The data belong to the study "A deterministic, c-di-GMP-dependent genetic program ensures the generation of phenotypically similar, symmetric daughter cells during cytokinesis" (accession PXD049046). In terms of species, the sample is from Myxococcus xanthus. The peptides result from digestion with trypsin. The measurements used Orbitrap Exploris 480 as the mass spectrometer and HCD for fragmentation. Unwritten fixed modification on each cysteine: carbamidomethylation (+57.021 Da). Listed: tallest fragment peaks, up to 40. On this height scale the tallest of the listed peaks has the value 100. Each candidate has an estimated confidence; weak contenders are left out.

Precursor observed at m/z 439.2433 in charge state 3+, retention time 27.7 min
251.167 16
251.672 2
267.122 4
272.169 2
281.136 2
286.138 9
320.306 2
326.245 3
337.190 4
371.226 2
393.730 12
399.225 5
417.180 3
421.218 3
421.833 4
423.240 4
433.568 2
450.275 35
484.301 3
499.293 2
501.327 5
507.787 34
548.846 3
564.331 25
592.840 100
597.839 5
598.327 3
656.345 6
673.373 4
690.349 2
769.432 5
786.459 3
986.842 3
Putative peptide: MGLDILGDAVRR [confident]
PTMs: none
Error: +0.2 ppm
Intensity explained: 86%
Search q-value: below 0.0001
Neutral mass: 1314.708 Da
Residues whose order the peaks leave open: G7-D8, A9-R12
Ion assignments: y4++ = 251.167, GLD internal = 286.138, y6++ = 337.190, y7++ = 393.730, GLDI internal = 399.225, b4+ = 417.180, parent-NH3+++ = 433.568, y8++ = 450.275, y4-NH3+ = 484.301, y4+ = 501.327, y9++ = 507.787, y10++ = 564.331, y11++ = 592.840, y6-NH3+ = 656.345, y6+ = 673.373, y7-NH3+ = 769.432, y7+ = 786.459